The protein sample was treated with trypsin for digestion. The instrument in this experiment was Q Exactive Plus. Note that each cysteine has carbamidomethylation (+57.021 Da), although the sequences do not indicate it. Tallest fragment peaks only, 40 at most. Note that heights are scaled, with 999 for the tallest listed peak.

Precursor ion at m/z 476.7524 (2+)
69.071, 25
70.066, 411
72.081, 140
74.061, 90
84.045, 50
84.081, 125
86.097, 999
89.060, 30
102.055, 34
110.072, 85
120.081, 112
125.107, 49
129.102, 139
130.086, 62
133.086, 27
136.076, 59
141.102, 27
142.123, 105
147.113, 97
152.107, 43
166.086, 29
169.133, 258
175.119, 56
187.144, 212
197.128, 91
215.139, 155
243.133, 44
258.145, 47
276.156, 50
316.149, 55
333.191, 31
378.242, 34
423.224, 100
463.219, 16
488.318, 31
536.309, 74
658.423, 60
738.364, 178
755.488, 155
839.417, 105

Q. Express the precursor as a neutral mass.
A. 951.490 Da, found by subtracting 1.00728 from the m/z and multiplying the difference by 2.

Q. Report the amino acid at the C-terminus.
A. Lysine, written K.

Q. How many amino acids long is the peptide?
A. Residue count: 8.

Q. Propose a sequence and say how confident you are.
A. {"LTSDIFEK": 0.99}

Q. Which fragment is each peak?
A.
- 74.061: Imm-T
- 84.045: Imm-E-H2O
- 84.081: Imm-K-NH3
- 86.097: Imm-L/I
- 102.055: Imm-E
- 120.081: Imm-F
- 129.102: y1-H2O+
- 130.086: y1-NH3+
- 147.113: y1+
- 187.144: a2+
- 197.128: b2-H2O+
- 215.139: b2+
- 258.145: y2-H2O+
- 276.156: y2+
- 316.149: int(SDI)
- 423.224: y3+
- 463.219: int(SDIF)
- 536.309: y4+
- 738.364: y6+
- 839.417: y7+

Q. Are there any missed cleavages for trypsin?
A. No.

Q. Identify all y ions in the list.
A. y1, y2, y3, y4, y6 and y7.

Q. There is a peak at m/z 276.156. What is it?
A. The peak at m/z 276.156 comes from y2+, that is, the last 2 residues (EK), charge 1+.

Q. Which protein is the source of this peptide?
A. Merozoite surface protein 1 (PBANKA_0831000, A0A509ALB2), residues 550 to 557.